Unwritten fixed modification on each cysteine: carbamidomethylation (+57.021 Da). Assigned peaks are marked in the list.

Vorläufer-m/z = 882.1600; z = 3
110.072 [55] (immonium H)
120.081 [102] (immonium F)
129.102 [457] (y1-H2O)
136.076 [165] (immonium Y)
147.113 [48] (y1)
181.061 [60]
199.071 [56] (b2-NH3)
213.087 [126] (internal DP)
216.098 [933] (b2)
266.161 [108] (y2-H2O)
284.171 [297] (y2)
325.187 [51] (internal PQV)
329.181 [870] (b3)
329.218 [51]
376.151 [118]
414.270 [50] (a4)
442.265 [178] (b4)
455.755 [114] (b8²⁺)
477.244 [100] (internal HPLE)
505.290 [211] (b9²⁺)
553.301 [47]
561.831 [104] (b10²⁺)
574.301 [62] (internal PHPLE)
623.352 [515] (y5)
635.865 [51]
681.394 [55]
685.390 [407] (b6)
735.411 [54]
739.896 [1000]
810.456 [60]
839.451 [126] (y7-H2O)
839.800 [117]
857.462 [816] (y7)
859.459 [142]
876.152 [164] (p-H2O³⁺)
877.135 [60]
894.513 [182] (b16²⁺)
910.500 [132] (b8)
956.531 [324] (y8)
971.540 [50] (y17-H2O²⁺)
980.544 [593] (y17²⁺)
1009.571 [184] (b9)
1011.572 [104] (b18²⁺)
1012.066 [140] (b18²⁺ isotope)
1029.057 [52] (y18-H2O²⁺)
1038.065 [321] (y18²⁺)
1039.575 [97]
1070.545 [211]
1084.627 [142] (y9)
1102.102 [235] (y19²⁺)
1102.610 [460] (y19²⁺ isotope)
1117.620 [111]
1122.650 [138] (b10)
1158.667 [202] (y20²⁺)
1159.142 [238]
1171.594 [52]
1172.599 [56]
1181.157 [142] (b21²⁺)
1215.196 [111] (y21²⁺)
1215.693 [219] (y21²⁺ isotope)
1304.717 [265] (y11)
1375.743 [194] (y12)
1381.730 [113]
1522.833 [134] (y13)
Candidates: {"SQLLKDPQVLFAGYKVPHPLEHK": "almost certain, 99%"}
Mods: none
Formula: C124H194N32O32
Precursor mass error: +1.7 ppm
Share of listed intensity explained: 80%
Observed mass: 2643.458 Da
Stretches of unproven order: S1-Q2, P7-Q8, G13-Y14, P17-H18, P19-E21

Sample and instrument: organism=Homo sapiens. Cleavage enzyme: trypsin. Precursors were fragmented using HCD.